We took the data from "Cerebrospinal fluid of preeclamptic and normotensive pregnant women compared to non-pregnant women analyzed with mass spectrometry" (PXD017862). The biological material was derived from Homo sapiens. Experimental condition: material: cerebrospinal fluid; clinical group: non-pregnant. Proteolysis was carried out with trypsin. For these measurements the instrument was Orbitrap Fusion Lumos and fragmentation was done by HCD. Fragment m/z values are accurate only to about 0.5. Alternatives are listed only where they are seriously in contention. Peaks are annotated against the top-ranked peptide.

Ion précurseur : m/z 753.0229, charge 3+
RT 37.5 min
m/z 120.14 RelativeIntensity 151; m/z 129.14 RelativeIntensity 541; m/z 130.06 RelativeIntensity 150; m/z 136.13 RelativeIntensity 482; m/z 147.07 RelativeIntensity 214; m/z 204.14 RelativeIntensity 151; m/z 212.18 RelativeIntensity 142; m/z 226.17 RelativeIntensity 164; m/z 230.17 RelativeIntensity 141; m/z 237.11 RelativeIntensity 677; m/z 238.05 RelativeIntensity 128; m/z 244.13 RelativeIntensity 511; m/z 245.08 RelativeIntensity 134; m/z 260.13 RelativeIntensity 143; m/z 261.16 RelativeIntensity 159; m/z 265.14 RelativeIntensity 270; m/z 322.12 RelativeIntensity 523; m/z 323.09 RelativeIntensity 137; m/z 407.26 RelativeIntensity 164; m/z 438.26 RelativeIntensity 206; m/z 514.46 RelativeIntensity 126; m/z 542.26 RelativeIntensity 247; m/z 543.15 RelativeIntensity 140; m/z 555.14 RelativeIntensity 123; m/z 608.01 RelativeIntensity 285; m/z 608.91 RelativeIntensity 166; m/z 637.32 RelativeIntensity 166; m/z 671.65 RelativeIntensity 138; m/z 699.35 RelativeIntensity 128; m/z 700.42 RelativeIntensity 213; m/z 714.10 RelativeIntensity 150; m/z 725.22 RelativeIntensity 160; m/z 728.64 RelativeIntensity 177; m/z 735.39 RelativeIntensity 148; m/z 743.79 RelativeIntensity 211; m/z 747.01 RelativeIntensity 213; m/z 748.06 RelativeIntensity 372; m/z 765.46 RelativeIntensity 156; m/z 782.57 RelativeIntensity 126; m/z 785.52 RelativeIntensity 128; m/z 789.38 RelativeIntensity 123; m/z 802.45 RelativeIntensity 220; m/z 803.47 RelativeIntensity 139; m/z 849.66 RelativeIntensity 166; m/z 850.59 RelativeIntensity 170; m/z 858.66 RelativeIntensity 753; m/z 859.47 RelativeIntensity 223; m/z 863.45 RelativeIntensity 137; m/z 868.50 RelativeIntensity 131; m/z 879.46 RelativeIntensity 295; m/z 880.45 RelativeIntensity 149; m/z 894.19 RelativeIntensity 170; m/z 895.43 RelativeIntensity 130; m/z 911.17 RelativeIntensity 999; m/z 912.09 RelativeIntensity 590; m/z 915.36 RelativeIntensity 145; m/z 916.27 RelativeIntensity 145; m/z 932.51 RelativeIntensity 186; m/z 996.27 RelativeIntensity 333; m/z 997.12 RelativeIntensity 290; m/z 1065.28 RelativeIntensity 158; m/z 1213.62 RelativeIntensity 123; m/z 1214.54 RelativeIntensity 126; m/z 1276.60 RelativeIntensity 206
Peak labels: y14++ = 858.66, y1-H2O = 129.14, immonium Y = 136.13, y7 = 879.46, b4 = 542.26, b6 = 802.45, y1 = 147.07, y12++ = 728.64, y5 = 637.32, y17++ = 1065.28, y6 = 765.46, immonium F = 120.14, a2 = 204.14, y7 13C = 880.45, b7 = 915.36, b6 13C = 803.47, y10 = 1213.62
Best hit: KCYFPYLENGYNQNYGRK
Confidence in the match: high
Alternative assignments: none
Theoretical neutral mass: 2256.0422 Da
Precursor error: +2.1 ppm
Explained intensity: 29%
Cleavages seen: 9 of 17
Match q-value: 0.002
Neutral mass: 2256.047 Da
Residues whose order the peaks leave open: C2-F4, P5-Y6, N9-Y11, N14-R17